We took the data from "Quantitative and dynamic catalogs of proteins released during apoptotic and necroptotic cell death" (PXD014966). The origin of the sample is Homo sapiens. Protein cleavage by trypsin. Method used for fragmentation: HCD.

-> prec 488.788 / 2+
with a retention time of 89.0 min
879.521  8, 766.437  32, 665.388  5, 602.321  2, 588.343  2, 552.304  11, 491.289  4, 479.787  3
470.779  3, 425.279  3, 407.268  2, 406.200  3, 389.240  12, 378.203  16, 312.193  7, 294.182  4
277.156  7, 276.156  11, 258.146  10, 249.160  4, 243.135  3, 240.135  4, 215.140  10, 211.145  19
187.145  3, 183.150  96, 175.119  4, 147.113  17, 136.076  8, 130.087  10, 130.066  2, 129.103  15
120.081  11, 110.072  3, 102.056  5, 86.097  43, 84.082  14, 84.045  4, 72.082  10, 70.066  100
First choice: PITLYLEK
Estimated confidence: confident
Other possibilities: n/a
PTMs: none
Share of listed intensity explained: 93%
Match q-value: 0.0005
Neutral mass: 975.561 Da
Peptide ends: one end was not made by the enzyme
Residues the ladder does not order: none
Matched peaks: immonium P = 70.066; a2 = 183.150; immonium L/I = 86.097; y6 = 766.437; b2 = 211.145; y1 = 147.113; int(TLY) = 378.203; y1-H2O = 129.103; immonium K-NH3 = 84.082; y3 = 389.240; y4 = 552.304; y2 = 276.156; y2-H2O = 258.146; int(IT) = 215.140; y1-NH3 = 130.087; immonium Y = 136.076; y7 = 879.521; b3 = 312.193; int(LY) = 277.156; immonium E = 102.056; y5 = 665.388; int(ITLY) = 491.289; b3-H2O = 294.182; immonium E-H2O = 84.045; int(LY-CO) = 249.160; int(YLE) = 406.200; int(IT-CO) = 187.145; b4 = 425.279; int(LE) = 243.135; p-H2O++ = 479.787; b5 = 588.343; b4-H2O = 407.268